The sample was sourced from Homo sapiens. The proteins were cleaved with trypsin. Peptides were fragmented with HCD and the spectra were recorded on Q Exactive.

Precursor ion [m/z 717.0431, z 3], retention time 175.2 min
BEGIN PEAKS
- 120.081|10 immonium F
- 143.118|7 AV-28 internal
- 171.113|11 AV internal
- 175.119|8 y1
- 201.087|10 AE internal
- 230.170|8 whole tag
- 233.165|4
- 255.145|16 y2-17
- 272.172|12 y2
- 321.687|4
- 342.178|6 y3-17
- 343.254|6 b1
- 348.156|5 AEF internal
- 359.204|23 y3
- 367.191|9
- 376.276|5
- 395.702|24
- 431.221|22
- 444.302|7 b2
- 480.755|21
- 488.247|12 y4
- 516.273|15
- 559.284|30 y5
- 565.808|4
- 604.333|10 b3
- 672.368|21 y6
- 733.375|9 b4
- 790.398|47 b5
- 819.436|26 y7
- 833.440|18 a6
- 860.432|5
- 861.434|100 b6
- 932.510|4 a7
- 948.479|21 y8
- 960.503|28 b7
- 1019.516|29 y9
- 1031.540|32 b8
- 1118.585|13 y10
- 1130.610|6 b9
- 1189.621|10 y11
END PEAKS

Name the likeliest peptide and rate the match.
[TMT6plex]-LTC[Carbamidomethyl]EGAVAVAEFIAESPR (confidence 99%)

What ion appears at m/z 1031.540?
That peak, m/z 1031.540, is b8: the first 8 residues (LTCEGAVA), charge 1+.

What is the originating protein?
Protein phosphatase 1 regulatory subunit 37 (PPP1R37, O75864), residues 373 to 390.

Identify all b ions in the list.
b1, b2, b3, b4, b5, b6, b7, b8 and b9.

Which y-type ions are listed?
y1, y2, y3, y4, y5, y6, y7, y8, y9, y10 and y11.